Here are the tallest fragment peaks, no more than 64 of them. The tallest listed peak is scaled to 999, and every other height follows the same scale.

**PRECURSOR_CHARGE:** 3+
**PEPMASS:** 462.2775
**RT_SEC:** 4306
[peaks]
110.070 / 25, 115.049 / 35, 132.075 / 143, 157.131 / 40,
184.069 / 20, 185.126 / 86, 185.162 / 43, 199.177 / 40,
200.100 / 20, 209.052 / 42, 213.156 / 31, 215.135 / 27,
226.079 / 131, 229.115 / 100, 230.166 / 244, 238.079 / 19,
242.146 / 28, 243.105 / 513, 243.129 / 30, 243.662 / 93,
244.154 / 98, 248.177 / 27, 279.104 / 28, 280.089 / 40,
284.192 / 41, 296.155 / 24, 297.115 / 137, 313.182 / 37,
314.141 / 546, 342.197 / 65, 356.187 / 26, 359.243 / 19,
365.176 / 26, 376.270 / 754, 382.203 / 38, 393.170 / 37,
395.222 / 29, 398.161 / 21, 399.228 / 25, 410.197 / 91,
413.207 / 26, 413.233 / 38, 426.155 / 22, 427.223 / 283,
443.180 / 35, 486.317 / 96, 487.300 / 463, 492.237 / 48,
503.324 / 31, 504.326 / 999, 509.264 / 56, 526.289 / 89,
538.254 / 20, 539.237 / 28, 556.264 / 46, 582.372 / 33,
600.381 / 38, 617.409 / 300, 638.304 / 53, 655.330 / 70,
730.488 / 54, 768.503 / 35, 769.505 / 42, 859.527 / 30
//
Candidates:
- NQALVELLQK(+229.16) [99%]
Calculated monoisotopic mass: 1383.8289 Da; Precursor mass error: -13.1 ppm; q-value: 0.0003; Taxon: Mus musculus
Fragment ions: int AL-CO at 157.131, int AL at 185.126, int LV-CO at 185.162, int QA at 200.100, int LV at 213.156, int EL-CO at 215.135, b2-NH3 at 226.079, int VE at 229.115, cleaved tag at 230.166, int LQ at 242.146, b2 at 243.105, int EL at 243.129, y2-NH3++ at 244.154, int ALV at 284.192, b3-NH3 at 297.115, int QAL at 313.182, b3 at 314.141, int LVE at 342.197, y1-NH3 at 359.243, y1 at 376.270, a4 at 399.228, b4-NH3 at 410.197, int ALVE at 413.233, b4 at 427.223, y2-H2O at 486.317, y2-NH3 at 487.300, y2 at 504.326, b5-NH3 at 509.264, b5 at 526.289, y3-NH3 at 600.381, y3 at 617.409, b6-NH3 at 638.304, b6 at 655.330, y4 at 730.488, y5 at 859.527

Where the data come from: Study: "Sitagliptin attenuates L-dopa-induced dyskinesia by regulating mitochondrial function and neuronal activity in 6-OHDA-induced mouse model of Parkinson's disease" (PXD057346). The biological material was derived from Mus musculus. Recorded for this sample: run type: fraction series; material: striatum; mixed conditions: vehicle + L-dopa and sitagliptin + L-dopa; fraction: fraction 01. Digested with trypsin. Spectra were recorded on Orbitrap Exploris 240 using HCD fragmentation.